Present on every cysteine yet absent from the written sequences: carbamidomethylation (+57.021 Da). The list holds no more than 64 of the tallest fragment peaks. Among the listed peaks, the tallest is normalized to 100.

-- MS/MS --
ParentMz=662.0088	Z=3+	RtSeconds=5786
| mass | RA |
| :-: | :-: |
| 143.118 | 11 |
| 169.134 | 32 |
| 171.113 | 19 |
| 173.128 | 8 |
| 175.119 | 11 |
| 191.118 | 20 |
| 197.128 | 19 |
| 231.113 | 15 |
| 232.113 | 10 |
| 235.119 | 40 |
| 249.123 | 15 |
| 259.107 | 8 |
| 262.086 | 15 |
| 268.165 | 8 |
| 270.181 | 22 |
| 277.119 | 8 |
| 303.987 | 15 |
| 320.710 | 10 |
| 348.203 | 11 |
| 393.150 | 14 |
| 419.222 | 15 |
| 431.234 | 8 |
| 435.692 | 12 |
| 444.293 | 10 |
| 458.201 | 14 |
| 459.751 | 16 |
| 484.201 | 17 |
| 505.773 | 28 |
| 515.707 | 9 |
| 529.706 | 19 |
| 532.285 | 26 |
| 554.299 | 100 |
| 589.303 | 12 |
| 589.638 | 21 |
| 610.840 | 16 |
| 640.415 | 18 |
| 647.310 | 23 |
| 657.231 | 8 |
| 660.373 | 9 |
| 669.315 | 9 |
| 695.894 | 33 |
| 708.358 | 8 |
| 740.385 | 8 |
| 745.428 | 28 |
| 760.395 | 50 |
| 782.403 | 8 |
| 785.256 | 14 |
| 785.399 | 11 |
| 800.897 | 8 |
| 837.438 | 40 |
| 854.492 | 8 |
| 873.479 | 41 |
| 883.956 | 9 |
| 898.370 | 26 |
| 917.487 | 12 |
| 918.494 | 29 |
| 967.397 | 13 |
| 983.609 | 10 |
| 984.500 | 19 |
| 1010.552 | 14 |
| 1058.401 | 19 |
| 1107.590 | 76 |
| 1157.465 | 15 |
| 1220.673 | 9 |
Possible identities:
  AFPVATNGEIFPWHELR	fairly high
Mods: none
Bond coverage: 7 of 16
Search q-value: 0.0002
Species: Bos taurus
Residues whose order the peaks leave open: A1-F2, P3-V4, A5-I10, H14-L16
Ions assigned:
175.119 y1
191.118 a2
419.222 y6(2+)
554.299 y4
589.303 y15(3+)
589.638 y15(3+) M+1
740.385 y5
785.399 y13(2+)
837.438 y6
984.500 y7

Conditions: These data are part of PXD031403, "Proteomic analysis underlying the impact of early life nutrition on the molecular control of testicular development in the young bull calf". The sample was prepared from Bos taurus. The sample: material: testes parenchyma. enzyme=trypsin. Spectra from Q Exactive, fragmentation method HCD.